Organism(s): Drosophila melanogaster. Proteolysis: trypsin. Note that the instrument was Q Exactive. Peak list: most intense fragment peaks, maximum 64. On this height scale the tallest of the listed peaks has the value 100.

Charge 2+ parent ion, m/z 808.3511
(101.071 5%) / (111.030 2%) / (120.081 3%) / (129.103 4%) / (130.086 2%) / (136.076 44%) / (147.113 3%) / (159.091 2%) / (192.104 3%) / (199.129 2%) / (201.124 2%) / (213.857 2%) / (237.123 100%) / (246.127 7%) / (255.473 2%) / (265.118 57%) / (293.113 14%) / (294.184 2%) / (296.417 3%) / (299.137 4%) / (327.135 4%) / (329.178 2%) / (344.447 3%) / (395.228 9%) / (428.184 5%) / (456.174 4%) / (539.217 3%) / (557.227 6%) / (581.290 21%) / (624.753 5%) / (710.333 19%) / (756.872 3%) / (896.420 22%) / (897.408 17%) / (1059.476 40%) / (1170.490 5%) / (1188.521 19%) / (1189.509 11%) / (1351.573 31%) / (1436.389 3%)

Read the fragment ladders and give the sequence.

The 2+ precursor ion, m/z 808.3511, has neutral mass 1614.688 Da.

Reading from the C-terminal end, the y series starts at water plus a proton (19.018):
y1 147.113: +128.095 = K
y2 294.184: +147.071 = F
y3 395.228: +101.044 = T
y? 581.290: +186.062 = a mass that would fit W, or A + D, or E + G
y? 710.333: +129.043 = E
y? 896.420: +186.087 = W
y? 1059.476: +163.056 = Y
y? 1188.521: +129.045 = E
y? 1351.573: +163.052 = Y
Gap from the last y ion to MH+: 264.12 = a mass that would fit T + Y

b series, N-terminal end first, starting from the mass of a proton (1.007):
b2 265.118: +264.111 = a mass that would fit T + Y
b3 428.184: +163.066 = Y
b4 557.227: +129.043 = E

Putting the steps together: <264.111>YEYWE<186.062>TFK. This is not a full sequence.

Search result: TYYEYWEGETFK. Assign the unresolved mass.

264.111 = TY (calculated 264.111)
186.062 = GE (calculated 186.064)
Total: 1614.688 Da calculated, 1614.688 Da from the precursor.

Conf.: very strong, 99%
Peak annotations: 147.113 [y1], 294.184 [y2], 395.228 [y3], 581.290 [y5], 710.333 [y6], 896.420 [y7], 1059.476 [y8], 1188.521 [y9], 1351.573 [y10], 265.118 [b2], 428.184 [b3], 557.227 [b4], 129.103 [y1-H2O], 130.086 [y1-NH3], 1170.490 [y9-H2O], 539.217 [b4-H2O], 237.123 [a2], 293.113 [int(YE)], 299.137 [int(YY-CO)], 327.135 [int(YY)], 456.174 [int(YYE)], 120.081 [Imm-F], 136.076 [Imm-Y], 159.091 [Imm-W]